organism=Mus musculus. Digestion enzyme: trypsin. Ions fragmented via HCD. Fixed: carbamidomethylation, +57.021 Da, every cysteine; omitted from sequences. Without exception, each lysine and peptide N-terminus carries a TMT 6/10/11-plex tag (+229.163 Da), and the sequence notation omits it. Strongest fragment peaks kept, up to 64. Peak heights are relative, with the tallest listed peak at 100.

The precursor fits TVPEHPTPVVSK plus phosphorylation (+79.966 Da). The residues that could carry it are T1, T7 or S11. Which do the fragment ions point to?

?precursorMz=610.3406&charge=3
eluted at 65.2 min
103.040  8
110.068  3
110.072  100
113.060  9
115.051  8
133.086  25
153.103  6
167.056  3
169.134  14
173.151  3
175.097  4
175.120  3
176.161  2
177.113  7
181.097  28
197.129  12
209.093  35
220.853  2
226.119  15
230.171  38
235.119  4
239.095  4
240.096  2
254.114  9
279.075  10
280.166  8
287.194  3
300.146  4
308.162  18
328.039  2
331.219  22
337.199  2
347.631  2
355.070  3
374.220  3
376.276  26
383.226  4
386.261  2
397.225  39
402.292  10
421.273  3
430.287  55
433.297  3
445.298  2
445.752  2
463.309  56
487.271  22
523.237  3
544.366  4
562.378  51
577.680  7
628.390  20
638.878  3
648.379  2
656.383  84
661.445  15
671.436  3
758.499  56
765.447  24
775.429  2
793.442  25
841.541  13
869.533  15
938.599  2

TVPEHPT[Phospho]PVVSK, with T7 as the site. y2 at 463.309, y3 at 562.378 and y5 at 758.499 can be matched with the modification on T7, but not with it on S11. Compatible with b5 2+ at 397.225, b2 at 430.287 and b4 at 656.383: T7. Not compatible: T1.

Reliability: 99%
Fragment ions: 110.072 = imm(H), 169.134 = internal VP-CO, 197.129 = internal VP, 230.171 = tag ion, 235.119 = internal HP, 279.075 = internal PT[Phospho], 331.219 = b1, 376.276 = y1, 397.225 = b5 2+, 402.292 = a2, 421.273 = y6-H3PO4 2+, 430.287 = b2, 445.298 = y2-H2O, 445.752 = b6 2+, 463.309 = y2, 487.271 = b7-H3PO4 2+, 544.366 = y3-H2O, 562.378 = y3, 577.680 = prec-H3PO4 3+, 628.390 = a4, 656.383 = b4, 661.445 = y4, 758.499 = y5, 765.447 = a5, 775.429 = b5-H2O, 793.442 = b5, 841.541 = y6-H3PO4